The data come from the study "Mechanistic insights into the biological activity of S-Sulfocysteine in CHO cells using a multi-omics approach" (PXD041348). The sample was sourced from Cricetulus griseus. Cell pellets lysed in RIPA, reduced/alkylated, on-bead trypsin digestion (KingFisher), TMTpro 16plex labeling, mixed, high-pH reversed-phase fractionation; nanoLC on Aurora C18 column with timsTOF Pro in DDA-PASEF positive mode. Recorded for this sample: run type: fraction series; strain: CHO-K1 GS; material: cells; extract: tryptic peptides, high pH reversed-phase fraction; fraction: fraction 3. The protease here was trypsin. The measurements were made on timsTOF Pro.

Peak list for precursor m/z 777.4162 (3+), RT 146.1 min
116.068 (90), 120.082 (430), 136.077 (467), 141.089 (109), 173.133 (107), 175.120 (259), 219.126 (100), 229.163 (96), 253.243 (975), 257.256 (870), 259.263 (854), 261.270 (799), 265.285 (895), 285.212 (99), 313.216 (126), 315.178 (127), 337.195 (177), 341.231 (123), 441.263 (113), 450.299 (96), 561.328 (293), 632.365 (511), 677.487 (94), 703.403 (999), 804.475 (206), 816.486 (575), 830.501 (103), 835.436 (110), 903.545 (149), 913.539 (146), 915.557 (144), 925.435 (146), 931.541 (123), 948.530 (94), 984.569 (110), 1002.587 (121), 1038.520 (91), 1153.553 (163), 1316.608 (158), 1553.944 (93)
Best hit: [+304.2071]-GAQAAIVVYDITNTDTFAR
Conf.: 99%
Could also be: none in contention
Chemical formula: C97[13C]7H165N25[15N]2O33
Matched intensity: 37%
From protein: small monomeric GTPase (Rab5c, G3HLW5)
Protein positions: 93-111
Species: Cricetulus griseus
Measured neutral mass: 2329.227 Da
Peak identities:
116.068 90 unassigned
120.082 430 imm. F
136.077 467 imm. Y
141.089 109 unassigned
173.133 107 unassigned
175.120 259 y1
219.126 100 unassigned
229.163 96 unassigned
253.243 975 unassigned
257.256 870 unassigned
259.263 854 unassigned
261.270 799 unassigned
265.285 895 unassigned
285.212 99 unassigned
313.216 126 unassigned
315.178 127 unassigned
337.195 177 unassigned
341.231 123 unassigned
441.263 113 unassigned
450.299 96 unassigned
561.328 293 b3
632.365 511 b4
677.487 94 unassigned
703.403 999 b5
804.475 206 unassigned
816.486 575 b6
830.501 103 unassigned
835.436 110 unassigned
903.545 149 unassigned
913.539 146 unassigned
915.557 144 b7
925.435 146 y8
931.541 123 unassigned
948.530 94 unassigned
984.569 110 unassigned
1002.587 121 unassigned
1038.520 91 y9
1153.553 163 y10
1316.608 158 y11
1553.944 93 unassigned